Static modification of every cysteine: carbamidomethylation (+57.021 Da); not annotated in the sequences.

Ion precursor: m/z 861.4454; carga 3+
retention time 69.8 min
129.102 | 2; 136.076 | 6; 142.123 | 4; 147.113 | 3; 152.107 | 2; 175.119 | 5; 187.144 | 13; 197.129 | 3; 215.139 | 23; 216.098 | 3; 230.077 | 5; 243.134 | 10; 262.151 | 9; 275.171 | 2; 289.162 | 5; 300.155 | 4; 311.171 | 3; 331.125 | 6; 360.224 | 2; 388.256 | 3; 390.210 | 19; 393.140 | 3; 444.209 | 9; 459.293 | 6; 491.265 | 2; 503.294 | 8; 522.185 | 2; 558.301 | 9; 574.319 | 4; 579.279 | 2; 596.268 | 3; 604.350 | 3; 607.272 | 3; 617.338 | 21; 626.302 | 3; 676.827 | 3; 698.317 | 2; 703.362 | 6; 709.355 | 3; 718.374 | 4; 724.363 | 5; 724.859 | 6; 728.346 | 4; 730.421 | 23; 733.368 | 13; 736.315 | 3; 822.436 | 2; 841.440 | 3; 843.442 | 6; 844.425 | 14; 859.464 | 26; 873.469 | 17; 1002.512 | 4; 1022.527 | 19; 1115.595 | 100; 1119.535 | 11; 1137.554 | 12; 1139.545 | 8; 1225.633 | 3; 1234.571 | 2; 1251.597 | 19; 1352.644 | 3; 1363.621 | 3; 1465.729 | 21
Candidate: (ac)-QKFLTEISKLTNDYELNITNR - good, 85% / anything else - speculative, 15%
Molecular formula: C114H184N30O38; Calculated mass: 2581.3388 Da; Precursor error: -9.4 ppm; Matched intensity: 55%; Protein: Serpin B13 (SERPINB13, Q9UIV8); Organism: Homo sapiens; Observed mass: 2581.314 Da; Order taken from the database: Q1-K9
Annotation: imm(Y) = 136.076, y1 = 175.119, int LT-CO = 187.144, int LT-H2O = 197.129, int LT = 215.139, int TN = 216.098, int ND = 230.077, int EI = 243.134, y2 = 289.162, int TND = 331.125, y3 = 390.210, int NDY = 393.140, int LTND = 444.209, y4 = 503.294, int NDYE = 522.185, y5 = 617.338, y10++ = 626.302, y11++ = 676.827, y12-H2O++ = 724.363, y12-NH3++ = 724.859, y6 = 730.421, y12++ = 733.368, y7 = 859.464, y8 = 1022.527, y9-H2O = 1119.535, y9 = 1137.554, y10-NH3 = 1234.571, y10 = 1251.597, y11 = 1352.644, y12 = 1465.729

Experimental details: Taxonomy: Homo sapiens. The sample: material: saliva; clinical group: healthy; fraction: 2. Frag. method: HCD.